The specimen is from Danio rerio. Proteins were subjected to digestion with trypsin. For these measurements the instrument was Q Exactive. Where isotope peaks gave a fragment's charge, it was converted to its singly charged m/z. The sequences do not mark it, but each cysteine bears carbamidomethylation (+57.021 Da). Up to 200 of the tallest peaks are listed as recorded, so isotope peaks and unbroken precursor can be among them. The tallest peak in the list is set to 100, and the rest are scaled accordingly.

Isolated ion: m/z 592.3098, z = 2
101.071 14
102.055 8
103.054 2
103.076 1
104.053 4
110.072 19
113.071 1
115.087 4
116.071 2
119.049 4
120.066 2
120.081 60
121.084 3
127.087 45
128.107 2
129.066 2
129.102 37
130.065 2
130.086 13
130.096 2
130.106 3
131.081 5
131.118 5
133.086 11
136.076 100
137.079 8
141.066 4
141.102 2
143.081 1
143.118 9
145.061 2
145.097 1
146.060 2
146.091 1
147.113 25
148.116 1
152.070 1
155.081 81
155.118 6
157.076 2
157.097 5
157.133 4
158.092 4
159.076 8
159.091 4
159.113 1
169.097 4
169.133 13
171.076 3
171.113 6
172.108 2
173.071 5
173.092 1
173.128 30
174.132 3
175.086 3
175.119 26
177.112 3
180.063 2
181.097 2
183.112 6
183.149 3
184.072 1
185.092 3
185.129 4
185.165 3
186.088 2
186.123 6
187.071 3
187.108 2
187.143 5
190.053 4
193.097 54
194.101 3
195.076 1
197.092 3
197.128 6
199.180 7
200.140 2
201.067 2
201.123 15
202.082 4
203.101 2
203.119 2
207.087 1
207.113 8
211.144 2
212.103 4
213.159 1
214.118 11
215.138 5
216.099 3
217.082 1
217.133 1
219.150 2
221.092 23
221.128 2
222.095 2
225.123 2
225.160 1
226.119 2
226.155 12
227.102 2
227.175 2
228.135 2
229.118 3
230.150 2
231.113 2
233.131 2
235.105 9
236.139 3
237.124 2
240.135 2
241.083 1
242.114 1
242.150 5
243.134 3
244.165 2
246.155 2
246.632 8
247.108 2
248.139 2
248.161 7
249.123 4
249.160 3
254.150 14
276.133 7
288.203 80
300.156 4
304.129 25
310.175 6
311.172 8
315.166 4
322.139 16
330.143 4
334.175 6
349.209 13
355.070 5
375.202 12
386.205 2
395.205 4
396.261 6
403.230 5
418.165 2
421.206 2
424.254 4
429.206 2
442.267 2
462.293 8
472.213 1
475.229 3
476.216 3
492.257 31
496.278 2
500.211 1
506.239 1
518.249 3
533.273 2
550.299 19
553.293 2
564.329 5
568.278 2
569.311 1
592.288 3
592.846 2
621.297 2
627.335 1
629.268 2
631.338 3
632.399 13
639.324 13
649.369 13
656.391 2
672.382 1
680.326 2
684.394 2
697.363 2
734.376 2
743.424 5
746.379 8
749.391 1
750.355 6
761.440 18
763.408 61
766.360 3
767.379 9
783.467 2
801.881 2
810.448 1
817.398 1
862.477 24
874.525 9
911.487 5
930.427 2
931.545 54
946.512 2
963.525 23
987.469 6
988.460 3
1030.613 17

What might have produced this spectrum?
GYTVNVFDIR (firm, 99%)

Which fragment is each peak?
120.081 Imm-F
121.084 Imm-F isotope
136.076 Imm-Y
137.079 Imm-Y isotope
158.092 y1-NH3
175.119 y1
193.097 a2
194.101 a2 isotope
221.092 b2
222.095 b2 isotope
288.203 y2
304.129 b3-H2O
315.166 internal-TVN
322.139 b3
386.205 y3-NH3
403.230 y3
421.206 b4
476.216 internal-NVFD
533.273 y4-NH3
550.299 y4
649.369 y5
746.379 y6-NH3
763.408 y6
862.477 y7
963.525 y8